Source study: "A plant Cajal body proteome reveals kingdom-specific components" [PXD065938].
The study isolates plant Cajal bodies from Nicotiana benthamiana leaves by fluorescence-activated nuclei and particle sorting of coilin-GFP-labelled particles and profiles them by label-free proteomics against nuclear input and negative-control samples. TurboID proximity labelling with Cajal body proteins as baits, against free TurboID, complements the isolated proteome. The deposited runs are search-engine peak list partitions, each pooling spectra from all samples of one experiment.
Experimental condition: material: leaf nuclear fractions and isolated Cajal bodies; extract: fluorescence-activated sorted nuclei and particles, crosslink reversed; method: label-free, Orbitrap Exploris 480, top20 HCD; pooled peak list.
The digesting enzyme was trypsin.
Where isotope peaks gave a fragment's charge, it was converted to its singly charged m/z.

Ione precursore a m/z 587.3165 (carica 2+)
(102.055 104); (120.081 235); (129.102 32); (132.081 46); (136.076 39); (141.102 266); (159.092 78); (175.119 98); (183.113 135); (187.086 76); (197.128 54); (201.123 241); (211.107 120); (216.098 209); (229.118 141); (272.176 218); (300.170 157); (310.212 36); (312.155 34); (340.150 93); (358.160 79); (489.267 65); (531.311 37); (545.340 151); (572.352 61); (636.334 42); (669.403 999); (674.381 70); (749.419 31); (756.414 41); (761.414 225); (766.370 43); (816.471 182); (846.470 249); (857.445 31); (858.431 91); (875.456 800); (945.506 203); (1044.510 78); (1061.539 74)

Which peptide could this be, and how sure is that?
1. EVEFPGQVLR (very strong, 99%)

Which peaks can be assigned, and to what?
102.055 [a1]; 120.081 [imm. F]; 175.119 [y1]; 201.123 [a2]; 211.107 [b2-H2O]; 229.118 [b2]; 340.150 [b3-H2O]; 358.160 [b3]; 572.352 [y5]; 669.403 [y6]; 816.471 [y7]; 945.506 [y8]

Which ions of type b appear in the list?
b2 and b3.

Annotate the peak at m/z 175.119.
The ion y1 gives the peak at m/z 175.119; it corresponds to the last residue (R), charge 1+.

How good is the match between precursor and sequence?
Since the calculated m/z is 587.3168, the error works out to -0.4 ppm.